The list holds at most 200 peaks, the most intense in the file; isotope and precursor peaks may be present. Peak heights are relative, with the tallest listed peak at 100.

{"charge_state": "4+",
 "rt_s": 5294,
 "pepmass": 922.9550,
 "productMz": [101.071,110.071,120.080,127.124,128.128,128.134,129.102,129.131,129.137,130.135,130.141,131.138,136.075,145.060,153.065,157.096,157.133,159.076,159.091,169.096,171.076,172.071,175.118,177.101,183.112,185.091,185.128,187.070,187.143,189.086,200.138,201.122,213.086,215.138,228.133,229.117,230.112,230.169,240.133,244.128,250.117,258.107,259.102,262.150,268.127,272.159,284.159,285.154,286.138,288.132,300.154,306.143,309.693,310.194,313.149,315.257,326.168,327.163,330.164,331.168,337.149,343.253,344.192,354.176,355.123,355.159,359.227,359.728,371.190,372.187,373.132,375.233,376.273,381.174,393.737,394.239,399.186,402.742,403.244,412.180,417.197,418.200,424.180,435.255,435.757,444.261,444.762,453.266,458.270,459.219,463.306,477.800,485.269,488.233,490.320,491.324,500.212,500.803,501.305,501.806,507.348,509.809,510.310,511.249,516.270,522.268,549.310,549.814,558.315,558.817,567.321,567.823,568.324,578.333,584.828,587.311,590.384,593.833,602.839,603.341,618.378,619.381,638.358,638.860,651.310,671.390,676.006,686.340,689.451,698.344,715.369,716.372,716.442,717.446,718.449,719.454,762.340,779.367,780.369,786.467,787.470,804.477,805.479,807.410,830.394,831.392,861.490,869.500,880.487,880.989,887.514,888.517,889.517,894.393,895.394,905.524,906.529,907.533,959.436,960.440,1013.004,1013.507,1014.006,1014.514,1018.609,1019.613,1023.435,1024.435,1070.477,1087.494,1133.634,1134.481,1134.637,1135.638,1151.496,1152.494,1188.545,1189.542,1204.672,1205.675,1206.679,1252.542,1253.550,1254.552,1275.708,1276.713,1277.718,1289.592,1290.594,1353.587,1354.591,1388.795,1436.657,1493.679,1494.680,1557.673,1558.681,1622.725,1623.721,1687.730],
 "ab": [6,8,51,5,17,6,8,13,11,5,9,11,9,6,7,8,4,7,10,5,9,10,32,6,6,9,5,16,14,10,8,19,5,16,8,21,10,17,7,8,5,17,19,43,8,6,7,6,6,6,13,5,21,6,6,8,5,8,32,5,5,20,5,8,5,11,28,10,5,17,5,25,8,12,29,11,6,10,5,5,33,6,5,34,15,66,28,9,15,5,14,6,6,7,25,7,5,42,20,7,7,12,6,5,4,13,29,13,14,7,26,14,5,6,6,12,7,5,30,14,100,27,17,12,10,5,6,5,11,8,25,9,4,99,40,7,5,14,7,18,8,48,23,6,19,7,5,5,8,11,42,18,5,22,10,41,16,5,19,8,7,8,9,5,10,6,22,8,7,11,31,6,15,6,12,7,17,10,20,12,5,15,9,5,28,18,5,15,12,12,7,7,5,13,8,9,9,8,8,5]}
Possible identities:
1. (+229.16)-LFQVSTLDAALSGNLSGVEGFTTQEDQEM(+15.99)LSR [99%]
Modified residues: a TMT 6/10/11-plex tag on the N-terminus and oxidation on M29 | Formula: C155[13C]4H255N40[15N]O57S | Monoisotopic mass: 3687.8141 Da | Precursor mass error: -6.3 ppm | Cleavages seen: 23 of 31 | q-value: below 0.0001 | From protein: DNA replication licensing factor MCM5 (Mcm5, P49718) | Residues: 643-674 | Measured neutral mass: 3687.791 Da | Order taken from the database: S12-E19, G20-F21
Ion assignments: 175.118 y1, 262.150 y2, 375.233 y3, 522.268 y4, 651.310 y5, 779.367 y6, 894.393 y7, 1023.435 y8, 1151.496 y9, 1252.542 y10, 1353.587 y11, 1557.673 y13, 343.253 b1, 490.320 b2, 618.378 b3, 717.446 b4, 804.477 b5, 905.524 b6, 1018.609 b7, 1133.634 b8, 1204.672 b9, 1275.708 b10, 1388.795 b11, 458.270 y4-64, 587.311 y5-64, 715.369 y6-64, 762.340 y6-17, 830.394 y7-64, 959.436 y8-64, 1087.494 y9-64, 1188.545 y10-64, 1289.592 y11-64, 1436.657 y12-64, 1493.679 y13-64, 1622.725 y14-64, 1070.477 y19-17(2+), 786.467 b5-18, 887.514 b6-18, 315.257 a1, 590.384 a3, 689.451 a4, 129.102 internal GV-28, 145.060 internal SG, 157.096 internal GV, 157.133 internal AL-28, 159.076 internal DA-28, 171.076 internal ST-18, 172.071 internal GN, 183.112 internal LS-18, 185.128 internal AL, 187.070 internal DA, 187.143 internal TL-28, 189.086 internal ST, 200.138 internal QV-28, 201.122 internal LS, 215.138 internal TL, 228.133 internal QV, 229.117 internal LD, 230.112 internal TQ, 244.128 internal SGV, 258.107 internal QE, 259.102 internal SGN, 268.127 internal GVE-18, 272.159 internal ALS, 285.154 internal GNL, 286.138 internal GVE, 288.132 internal GFT-18, 300.154 internal LDA, 306.143 internal GFT, 330.164 internal TLD, 355.123 internal QED-18, 371.190 internal LDAA, 372.187 internal LSGN, 373.132 internal QED, 417.197 internal STLD, 101.071 imm. Q, 120.080 imm. F, 230.169 cleaved tag, 127.124 reporter ion, 128.128 reporter ion, 128.134 reporter ion, 129.131 reporter ion, 129.137 reporter ion, 130.135 reporter ion, 130.141 reporter ion, 131.138 reporter ion, 331.168 internal TLD 13C, 418.200 internal STLD 13C, 491.324 b2 13C, 619.381 b3 13C, 716.372 y6-64 13C, 718.449 b4 13C, 719.454 b4 13C2, 780.369 y6 13C, 787.470 b5-18 13C, 805.479 b5 13C, 831.392 y7-64 13C, 888.517 b6-18 13C, 889.517 b6-18 13C2, 895.394 y7 13C, 906.529 b6 13C, 907.533 b6 13C2, 960.440 y8-64 13C, 1019.613 b7 13C, 1024.435 y8 13C, 1134.637 b8 13C, 1135.638 b8 13C2, 1152.494 y9 13C, 1189.542 y10-64 13C, 1205.675 b9 13C, 1206.679 b9 13C2, 1253.550 y10 13C, 1254.552 y10 13C2, 1276.713 b10 13C, 1277.718 b10 13C2, 1290.594 y11-64 13C, 1354.591 y11 13C, 1494.680 y13-64 13C, 1558.681 y13 13C, 1623.721 y14-64 13C

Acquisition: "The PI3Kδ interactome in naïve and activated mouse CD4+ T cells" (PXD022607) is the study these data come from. Organism of origin: Mus musculus. Recorded for this sample: material: CD4+ T cell blasts; extract: streptavidin affinity purification; mixed: p110δ-AviTag vs control pull-down, unstimulated vs TCR-stimulated. Cleaved with trypsin. MS/MS on Q Exactive Plus, fragmentation by HCD.